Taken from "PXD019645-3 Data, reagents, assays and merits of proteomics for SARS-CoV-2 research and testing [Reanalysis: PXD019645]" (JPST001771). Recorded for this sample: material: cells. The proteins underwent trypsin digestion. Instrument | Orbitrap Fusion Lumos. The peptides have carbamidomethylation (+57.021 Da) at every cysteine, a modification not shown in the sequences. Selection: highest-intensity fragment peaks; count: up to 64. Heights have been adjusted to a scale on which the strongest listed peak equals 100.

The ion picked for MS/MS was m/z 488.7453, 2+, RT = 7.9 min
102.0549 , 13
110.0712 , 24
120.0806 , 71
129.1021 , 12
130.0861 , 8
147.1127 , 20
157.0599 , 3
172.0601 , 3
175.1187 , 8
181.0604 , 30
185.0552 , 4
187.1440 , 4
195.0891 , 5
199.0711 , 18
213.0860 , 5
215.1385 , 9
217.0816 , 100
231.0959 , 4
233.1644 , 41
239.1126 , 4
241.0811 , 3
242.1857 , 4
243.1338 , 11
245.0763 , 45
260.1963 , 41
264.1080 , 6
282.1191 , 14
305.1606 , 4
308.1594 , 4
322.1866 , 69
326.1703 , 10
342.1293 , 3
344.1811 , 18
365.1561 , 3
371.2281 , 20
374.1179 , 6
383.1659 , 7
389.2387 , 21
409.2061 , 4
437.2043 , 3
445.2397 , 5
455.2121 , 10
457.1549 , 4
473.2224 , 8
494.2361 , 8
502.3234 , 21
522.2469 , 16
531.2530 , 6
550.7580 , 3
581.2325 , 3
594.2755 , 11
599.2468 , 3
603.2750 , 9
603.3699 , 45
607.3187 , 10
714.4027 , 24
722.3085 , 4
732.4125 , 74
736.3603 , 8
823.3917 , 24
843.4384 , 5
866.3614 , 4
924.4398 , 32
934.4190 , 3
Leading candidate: DEETLELK (confidence 99%)
Calculated monoisotopic mass: 975.4761 Da
Matched intensity: 52%
Cleavages seen: 6 of 7
Neutral mass: 975.476 Da
Annotation:
102.0549 , 13 <imm(E)>
110.0712 , 24 <n/a>
120.0806 , 71 <n/a>
129.1021 , 12 <y1-H2O>
130.0861 , 8 <y1-NH3>
147.1127 , 20 <y1>
157.0599 , 3 <n/a>
172.0601 , 3 <n/a>
175.1187 , 8 <n/a>
181.0604 , 30 <n/a>
185.0552 , 4 <n/a>
187.1440 , 4 <int(TL-CO)>
195.0891 , 5 <n/a>
199.0711 , 18 <n/a>
213.0860 , 5 <int(ET-H2O)>
215.1385 , 9 <int(TL)>
217.0816 , 100 <a2>
231.0959 , 4 <int(ET)>
233.1644 , 41 <n/a>
239.1126 , 4 <n/a>
241.0811 , 3 <n/a>
242.1857 , 4 <y2-H2O>
243.1338 , 11 <int(LE)>
245.0763 , 45 <b2>
260.1963 , 41 <y2>
264.1080 , 6 <n/a>
282.1191 , 14 <n/a>
305.1606 , 4 <n/a>
308.1594 , 4 <n/a>
322.1866 , 69 <n/a>
326.1703 , 10 <int(ETL-H2O)>
342.1293 , 3 <n/a>
344.1811 , 18 <int(ETL)>
365.1561 , 3 <n/a>
371.2281 , 20 <y3-H2O>
374.1179 , 6 <b3>
383.1659 , 7 <n/a>
389.2387 , 21 <y3>
409.2061 , 4 <n/a>
437.2043 , 3 <n/a>
445.2397 , 5 <n/a>
455.2121 , 10 <n/a>
457.1549 , 4 <b4-H2O>
473.2224 , 8 <int(EETL)>
494.2361 , 8 <n/a>
502.3234 , 21 <y4>
522.2469 , 16 <n/a>
531.2530 , 6 <n/a>
550.7580 , 3 <n/a>
581.2325 , 3 <n/a>
594.2755 , 11 <n/a>
599.2468 , 3 <n/a>
603.2750 , 9 <n/a>
603.3699 , 45 <y5>
607.3187 , 10 <n/a>
714.4027 , 24 <y6-H2O>
722.3085 , 4 <n/a>
732.4125 , 74 <y6>
736.3603 , 8 <n/a>
823.3917 , 24 <n/a>
843.4384 , 5 <y7-H2O>
866.3614 , 4 <n/a>
924.4398 , 32 <n/a>
934.4190 , 3 <n/a>